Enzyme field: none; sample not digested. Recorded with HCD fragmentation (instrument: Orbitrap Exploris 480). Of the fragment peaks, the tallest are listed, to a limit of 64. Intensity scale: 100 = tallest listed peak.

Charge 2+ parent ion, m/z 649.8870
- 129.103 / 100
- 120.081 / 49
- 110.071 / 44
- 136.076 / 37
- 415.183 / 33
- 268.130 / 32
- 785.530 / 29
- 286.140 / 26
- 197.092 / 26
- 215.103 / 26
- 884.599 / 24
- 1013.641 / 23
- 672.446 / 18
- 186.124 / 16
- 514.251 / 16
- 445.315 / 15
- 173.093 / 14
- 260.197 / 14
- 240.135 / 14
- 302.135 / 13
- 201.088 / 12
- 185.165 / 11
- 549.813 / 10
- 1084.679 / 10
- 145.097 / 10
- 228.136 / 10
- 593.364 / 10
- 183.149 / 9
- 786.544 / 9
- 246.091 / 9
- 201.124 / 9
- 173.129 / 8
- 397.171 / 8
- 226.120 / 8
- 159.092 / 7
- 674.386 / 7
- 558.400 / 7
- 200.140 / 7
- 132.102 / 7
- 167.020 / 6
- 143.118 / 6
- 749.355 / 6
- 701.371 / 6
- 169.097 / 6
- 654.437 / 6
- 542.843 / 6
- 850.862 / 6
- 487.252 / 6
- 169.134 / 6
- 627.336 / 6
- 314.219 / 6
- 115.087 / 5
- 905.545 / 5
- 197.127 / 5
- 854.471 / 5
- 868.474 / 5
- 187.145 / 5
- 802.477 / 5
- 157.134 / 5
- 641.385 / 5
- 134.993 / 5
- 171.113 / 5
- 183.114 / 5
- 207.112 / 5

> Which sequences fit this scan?
[+42.0106]-ATAEVLNIGKKL
Est. probability: 99%
Next best: none in contention

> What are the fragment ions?
b4 (415.18) | b3-18 (268.13) | y7 (785.53) | b3 (286.14) | b2-18 (197.09) | b2 (215.10) | y8 (884.60) | y9 (1013.64) | y6 (672.45) | b5 (514.25) | y4 (445.32) | y2 (260.20) | internal TAE (302.14) | y10 (1084.68) | y11^2 (593.36) | b4-18 (397.17) | y5 (558.40) | y1 (132.10) | y10^2 (542.84) | b6 (627.34) | internal GKK (314.22) | b8 (854.47) | precursor-17^2 (641.39)

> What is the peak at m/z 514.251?
The ion b5 gives the peak at m/z 514.251; it corresponds to the first 5 residues (ATAEV), charge 1+.

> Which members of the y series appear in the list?
y1, y2, y4, y5, y6, y7, y8, y9, y10 and y11.

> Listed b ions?
b2, b3, b4, b5, b6 and b8.